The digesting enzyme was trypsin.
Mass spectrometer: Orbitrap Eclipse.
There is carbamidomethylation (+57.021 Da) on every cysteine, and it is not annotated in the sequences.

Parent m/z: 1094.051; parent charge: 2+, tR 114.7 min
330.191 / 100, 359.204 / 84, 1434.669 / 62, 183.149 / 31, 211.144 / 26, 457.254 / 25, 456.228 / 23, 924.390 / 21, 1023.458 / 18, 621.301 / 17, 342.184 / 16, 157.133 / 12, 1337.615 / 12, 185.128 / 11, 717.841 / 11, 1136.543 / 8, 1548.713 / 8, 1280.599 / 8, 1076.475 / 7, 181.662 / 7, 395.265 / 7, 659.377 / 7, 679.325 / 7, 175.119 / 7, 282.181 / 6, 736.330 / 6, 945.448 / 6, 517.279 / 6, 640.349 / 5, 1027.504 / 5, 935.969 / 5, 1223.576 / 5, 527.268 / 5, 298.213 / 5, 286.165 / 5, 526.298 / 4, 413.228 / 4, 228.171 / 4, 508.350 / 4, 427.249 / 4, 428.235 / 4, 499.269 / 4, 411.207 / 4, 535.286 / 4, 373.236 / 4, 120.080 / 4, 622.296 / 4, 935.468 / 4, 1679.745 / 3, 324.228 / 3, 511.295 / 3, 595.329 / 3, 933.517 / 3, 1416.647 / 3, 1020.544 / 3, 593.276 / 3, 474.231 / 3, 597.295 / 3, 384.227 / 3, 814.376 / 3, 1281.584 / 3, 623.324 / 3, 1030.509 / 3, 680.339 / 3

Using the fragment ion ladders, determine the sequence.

Converting the precursor at m/z 1094.051 (2+) to neutral mass gives 2186.087 Da.

We read the y series from the C-terminus, starting from water plus a proton (19.018):
y1 175.119: +156.101 = R
y3 359.204: +184.085 = a gap (could be P + S, in either order)
y4 474.231: +115.027 = D
y5 621.301: +147.070 = F
y6 736.330: +115.029 = D
y8 924.390: +188.060 = a gap (could be G + M, or S + T, in either order)
y9 1023.458: +99.068 = V
y10 1136.543: +113.085 = L/I
y11 1223.576: +87.033 = S
y12 1280.599: +57.023 = G
y13 1337.615: +57.016 = G
y14 1434.669: +97.054 = P
y15 1548.713: +114.044 = N
y16 1679.745: +131.032 = M
MH+ minus the last y ion: 507.35 = a gap, left open

Reading the b ions from the N-terminus, with a proton (1.007) as the start:
b2 185.128: +184.121 = a gap (could be A + L/I, in either order)
b3 298.213: +113.085 = L/I
b4 395.265: +97.052 = P
b5 508.350: +113.085 = L/I

Putting the steps together: [gap 184.121]LPLMNPGGSLV[gap 188.060]DFD[gap 184.085]R. This is not a full sequence. L is written for L/I.

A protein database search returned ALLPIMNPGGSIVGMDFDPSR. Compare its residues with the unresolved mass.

AL accounts for the 184.121 gap (calc. 184.121).
GM accounts for the 188.060 gap (calc. 188.062).
PS accounts for the 184.085 gap (calc. 184.085).
Peptide mass: 2186.086 Da (calculated).

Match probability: 99%
Annotation: 120.080 immonium F, 157.133 a2, 175.119 y1, 183.149 int LP-CO, 185.128 b2, 211.144 int LP, 298.213 b3, 324.228 int LLP, 342.184 int PIM, 359.204 y3, 395.265 b4, 456.228 int PIMN, 474.231 y4, 508.350 b5, 621.301 y5, 717.841 y14++, 736.330 y6, 924.390 y8, 945.448 y18++, 1023.458 y9, 1136.543 y10, 1223.576 y11, 1280.599 y12, 1337.615 y13, 1416.647 y14-H2O, 1434.669 y14, 1548.713 y15, 1679.745 y16